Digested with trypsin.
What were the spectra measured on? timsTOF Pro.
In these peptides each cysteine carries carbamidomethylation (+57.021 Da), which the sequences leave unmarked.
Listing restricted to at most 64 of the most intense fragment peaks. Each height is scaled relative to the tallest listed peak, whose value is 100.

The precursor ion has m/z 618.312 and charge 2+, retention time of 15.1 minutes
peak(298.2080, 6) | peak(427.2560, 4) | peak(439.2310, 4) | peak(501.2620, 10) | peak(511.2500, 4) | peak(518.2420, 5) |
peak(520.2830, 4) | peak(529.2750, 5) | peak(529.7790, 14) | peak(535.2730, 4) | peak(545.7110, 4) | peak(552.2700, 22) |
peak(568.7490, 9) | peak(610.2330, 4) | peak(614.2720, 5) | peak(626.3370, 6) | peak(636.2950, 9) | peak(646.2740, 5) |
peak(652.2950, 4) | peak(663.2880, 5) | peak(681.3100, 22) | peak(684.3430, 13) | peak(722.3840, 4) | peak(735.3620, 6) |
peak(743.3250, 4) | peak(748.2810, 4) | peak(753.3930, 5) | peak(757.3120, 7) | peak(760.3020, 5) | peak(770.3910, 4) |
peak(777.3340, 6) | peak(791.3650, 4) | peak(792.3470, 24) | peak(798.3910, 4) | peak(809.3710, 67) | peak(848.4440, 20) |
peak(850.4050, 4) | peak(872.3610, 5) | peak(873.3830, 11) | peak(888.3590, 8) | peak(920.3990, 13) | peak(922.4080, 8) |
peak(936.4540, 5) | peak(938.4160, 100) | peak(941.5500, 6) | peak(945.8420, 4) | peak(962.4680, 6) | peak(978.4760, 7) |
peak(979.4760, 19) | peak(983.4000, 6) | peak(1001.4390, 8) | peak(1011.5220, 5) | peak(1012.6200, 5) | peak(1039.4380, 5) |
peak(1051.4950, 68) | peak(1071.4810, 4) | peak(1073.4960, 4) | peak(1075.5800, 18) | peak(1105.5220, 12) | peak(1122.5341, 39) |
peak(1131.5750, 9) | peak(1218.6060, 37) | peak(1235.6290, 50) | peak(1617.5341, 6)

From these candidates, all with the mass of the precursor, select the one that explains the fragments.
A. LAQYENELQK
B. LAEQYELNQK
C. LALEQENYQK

Choice C, LALEQENYQK. Count the b and y ions that match: 2 for A, 2 for B and 10 for C.

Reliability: 99%
Peak assignments: 552.2700 y4 | 681.3100 y5 | 809.3710 y6 | 938.4160 y7 | 1051.4950 y8 | 1122.5341 y9 | 298.2080 b3 | 427.2560 b4 | 684.3430 b6 | 798.3910 b7 | 791.3650 y6-H2O | 792.3470 y6-NH3 | 920.3990 y7-H2O | 1105.5220 y9-NH3 | 1071.4810 b9-H2O | 770.3910 a7